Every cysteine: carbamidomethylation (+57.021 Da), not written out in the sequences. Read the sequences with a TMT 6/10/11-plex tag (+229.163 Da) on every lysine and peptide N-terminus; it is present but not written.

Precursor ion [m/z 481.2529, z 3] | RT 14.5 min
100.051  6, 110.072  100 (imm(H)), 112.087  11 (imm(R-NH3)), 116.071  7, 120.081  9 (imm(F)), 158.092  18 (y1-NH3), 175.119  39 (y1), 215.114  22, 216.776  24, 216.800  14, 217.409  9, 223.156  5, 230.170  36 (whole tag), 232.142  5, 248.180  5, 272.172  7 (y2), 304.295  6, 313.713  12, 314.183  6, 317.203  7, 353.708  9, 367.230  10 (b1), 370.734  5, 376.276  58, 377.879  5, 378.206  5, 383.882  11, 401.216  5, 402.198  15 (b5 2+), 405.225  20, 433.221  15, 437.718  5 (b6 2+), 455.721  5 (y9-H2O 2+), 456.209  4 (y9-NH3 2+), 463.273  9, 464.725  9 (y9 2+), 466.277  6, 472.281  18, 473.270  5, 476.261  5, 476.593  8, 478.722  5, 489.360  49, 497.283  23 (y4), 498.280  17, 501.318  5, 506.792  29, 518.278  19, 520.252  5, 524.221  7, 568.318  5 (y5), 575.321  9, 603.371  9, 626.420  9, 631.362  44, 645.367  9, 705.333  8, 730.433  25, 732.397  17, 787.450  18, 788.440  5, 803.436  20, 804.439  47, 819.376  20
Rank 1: HFSSDAAPQPR, probability 0.99
Mods: only the fixed ones
Molecular formula: C60[13C]4H97N18[15N]O19
Error: +3.9 ppm
Matched intensity: 30%
Bonds covered: 7 of 10
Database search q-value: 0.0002
Order taken from the database: S3-D5, P8-Q9

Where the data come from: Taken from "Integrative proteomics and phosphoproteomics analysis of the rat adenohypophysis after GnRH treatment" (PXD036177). Species: Rattus norvegicus. Experimental condition: material: adenohypophysis; multiplexed conditions: negative control and GnRH (gonadorelin) treated. The digesting enzyme was trypsin. Tandem mass spectra were obtained on Q Exactive HF by means of HCD fragmentation.